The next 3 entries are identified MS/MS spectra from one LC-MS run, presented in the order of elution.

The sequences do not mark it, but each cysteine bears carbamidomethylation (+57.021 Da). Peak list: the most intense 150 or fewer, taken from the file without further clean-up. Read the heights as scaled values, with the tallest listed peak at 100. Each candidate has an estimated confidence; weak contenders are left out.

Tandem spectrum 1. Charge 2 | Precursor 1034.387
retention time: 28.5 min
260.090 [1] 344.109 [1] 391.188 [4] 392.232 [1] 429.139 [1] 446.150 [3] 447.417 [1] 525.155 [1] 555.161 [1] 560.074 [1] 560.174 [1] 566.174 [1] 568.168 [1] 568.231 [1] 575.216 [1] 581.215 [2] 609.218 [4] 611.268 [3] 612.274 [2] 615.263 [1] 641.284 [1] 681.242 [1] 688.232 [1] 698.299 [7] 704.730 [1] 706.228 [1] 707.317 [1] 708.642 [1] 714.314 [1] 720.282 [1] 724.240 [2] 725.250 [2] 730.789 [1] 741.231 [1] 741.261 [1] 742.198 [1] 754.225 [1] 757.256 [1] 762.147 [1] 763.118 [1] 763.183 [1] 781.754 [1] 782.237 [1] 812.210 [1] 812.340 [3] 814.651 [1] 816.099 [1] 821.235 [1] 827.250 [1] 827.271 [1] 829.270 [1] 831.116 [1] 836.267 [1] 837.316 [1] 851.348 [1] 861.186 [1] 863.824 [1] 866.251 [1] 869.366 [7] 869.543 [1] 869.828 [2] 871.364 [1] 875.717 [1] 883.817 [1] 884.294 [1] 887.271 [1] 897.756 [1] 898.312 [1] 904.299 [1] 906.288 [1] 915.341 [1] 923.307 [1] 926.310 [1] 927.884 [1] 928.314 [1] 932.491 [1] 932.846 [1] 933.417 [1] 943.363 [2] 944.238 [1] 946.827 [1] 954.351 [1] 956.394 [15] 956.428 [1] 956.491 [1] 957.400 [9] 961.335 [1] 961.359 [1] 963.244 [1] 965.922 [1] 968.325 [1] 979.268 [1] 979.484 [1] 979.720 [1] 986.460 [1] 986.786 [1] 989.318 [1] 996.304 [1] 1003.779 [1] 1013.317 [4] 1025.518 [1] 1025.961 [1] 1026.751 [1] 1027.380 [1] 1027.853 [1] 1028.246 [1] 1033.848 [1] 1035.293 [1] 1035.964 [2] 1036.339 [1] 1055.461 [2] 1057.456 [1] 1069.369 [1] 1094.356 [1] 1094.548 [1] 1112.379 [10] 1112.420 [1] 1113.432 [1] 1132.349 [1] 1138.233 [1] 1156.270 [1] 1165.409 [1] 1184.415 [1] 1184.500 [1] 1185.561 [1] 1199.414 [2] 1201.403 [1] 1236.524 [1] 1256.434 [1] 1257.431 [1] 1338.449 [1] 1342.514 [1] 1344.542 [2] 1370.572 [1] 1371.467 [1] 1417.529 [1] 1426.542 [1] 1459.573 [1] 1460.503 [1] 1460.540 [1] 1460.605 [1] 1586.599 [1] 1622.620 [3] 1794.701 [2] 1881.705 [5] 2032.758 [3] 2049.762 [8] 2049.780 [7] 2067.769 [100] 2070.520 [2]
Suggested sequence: ADSGDYDCEVSGNSGYDEK (confidence 99%)
Modified residues: only the fixed ones; Explained intensity: 66%; Backbone bonds with an ion: 13 of 18
Peak labels: 260.09 -> internal DSG, 391.19 -> y3, 446.15 -> b5, 568.17 -> internal YDCE, 581.22 -> a6, 609.22 -> b6, 611.27 -> y5, 612.27 -> y5+i, 698.30 -> y6, 706.23 -> b7-H2O, 724.24 -> b7, 812.34 -> y7, 851.35 -> y8-H2O, 866.25 -> b8-H2O, 869.37 -> y8, 932.85 -> y17-NH3^2, 956.39 -> y9, 957.40 -> y9+i, 1013.32 -> b9, 1055.46 -> y10, 1094.36 -> b10-H2O, 1112.38 -> b10, 1184.50 -> y11, 1199.41 -> b11, 1256.43 -> b12, 1257.43 -> b12+i, 1344.54 -> y12, 1459.57 -> y13, 1622.62 -> y14, 1794.70 -> y16, 1881.71 -> y17, 2067.77 -> parent

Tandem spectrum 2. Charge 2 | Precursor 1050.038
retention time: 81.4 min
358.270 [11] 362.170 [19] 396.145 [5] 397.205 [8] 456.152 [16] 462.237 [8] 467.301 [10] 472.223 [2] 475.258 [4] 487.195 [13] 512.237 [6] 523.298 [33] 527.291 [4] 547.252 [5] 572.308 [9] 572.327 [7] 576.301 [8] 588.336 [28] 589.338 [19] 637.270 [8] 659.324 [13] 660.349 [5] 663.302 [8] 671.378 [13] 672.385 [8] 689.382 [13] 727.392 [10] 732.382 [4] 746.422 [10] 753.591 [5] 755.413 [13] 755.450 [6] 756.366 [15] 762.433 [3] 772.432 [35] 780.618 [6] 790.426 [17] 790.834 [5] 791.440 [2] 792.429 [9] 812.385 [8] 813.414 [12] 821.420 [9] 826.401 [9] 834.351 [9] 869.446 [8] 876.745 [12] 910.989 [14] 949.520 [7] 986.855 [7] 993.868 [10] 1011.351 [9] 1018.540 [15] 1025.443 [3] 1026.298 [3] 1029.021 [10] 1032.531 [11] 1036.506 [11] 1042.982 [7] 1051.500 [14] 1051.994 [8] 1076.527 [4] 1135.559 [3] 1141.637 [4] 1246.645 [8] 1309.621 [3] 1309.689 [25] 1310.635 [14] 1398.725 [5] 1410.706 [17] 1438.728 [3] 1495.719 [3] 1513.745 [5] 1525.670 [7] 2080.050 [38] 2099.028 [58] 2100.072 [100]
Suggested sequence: FDVILTTPQM(ox)YSVGDVGLK (confidence 90%)
Modified residues: oxidation on M10; Explained intensity: 22%; Backbone bonds with an ion: 5 of 18
Peak labels: 362.17 -> b3, 475.26 -> b4, 588.34 -> b5, 589.34 -> b5+i, 671.38 -> b6-H2O, 672.39 -> b6-H2O+i, 689.38 -> b6, 756.37 -> y14^2, 762.43 -> a7, 772.43 -> b7-H2O, 790.43 -> b7, 869.45 -> y16^2, 1309.62 -> y12, 1410.71 -> y13

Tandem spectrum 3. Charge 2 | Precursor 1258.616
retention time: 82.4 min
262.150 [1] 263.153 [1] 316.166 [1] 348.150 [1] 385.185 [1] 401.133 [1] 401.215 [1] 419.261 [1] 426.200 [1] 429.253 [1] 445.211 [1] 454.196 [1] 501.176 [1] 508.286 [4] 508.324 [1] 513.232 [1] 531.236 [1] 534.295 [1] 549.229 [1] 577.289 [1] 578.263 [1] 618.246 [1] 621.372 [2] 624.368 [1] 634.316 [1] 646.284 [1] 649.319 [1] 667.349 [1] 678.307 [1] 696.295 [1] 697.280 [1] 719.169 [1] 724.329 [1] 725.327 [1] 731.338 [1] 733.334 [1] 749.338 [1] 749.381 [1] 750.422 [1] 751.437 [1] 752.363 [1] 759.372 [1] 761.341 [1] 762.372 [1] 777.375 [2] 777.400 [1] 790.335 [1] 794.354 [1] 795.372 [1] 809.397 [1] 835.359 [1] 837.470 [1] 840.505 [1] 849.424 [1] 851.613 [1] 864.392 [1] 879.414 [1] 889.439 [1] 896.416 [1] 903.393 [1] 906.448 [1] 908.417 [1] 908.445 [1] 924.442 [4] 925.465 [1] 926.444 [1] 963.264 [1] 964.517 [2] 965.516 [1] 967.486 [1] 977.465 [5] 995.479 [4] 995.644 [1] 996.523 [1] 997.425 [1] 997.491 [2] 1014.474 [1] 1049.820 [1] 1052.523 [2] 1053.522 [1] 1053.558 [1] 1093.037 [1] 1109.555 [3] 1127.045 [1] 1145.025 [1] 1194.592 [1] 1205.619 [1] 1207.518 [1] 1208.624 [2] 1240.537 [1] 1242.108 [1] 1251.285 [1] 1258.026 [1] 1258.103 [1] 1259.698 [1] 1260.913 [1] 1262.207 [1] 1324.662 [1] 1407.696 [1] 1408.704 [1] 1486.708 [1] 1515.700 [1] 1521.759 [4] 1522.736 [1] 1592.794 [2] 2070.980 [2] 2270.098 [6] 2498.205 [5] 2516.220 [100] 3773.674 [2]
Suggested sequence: FVSISDQFAPTDVGSESQIFVSR (confidence 90%)
Modified residues: none; Explained intensity: 76%; Backbone bonds with an ion: 12 of 22
Peak labels: 262.15 -> y2, 316.17 -> b3-H2O, 429.25 -> b4-H2O, 508.29 -> y4, 534.30 -> b5, 621.37 -> y5, 649.32 -> b6, 749.38 -> a7, 752.36 -> y14-H2O^2, 759.37 -> b7-H2O, 777.38 -> b7, 924.44 -> b8, 925.47 -> y17-H2O^2, 967.49 -> a9, 977.47 -> b9-H2O, 995.48 -> b9, 1052.52 -> y9, 1053.52 -> y9+i, 1109.56 -> y10, 1127.05 -> y21-NH3^2, 1208.62 -> y11, 1521.76 -> y14, 1592.79 -> y15, 2270.10 -> y21, 2516.22 -> parent

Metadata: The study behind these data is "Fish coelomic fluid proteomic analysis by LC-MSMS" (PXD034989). Proteins were proteolysed with trypsin. Data were collected on timsTOF Pro.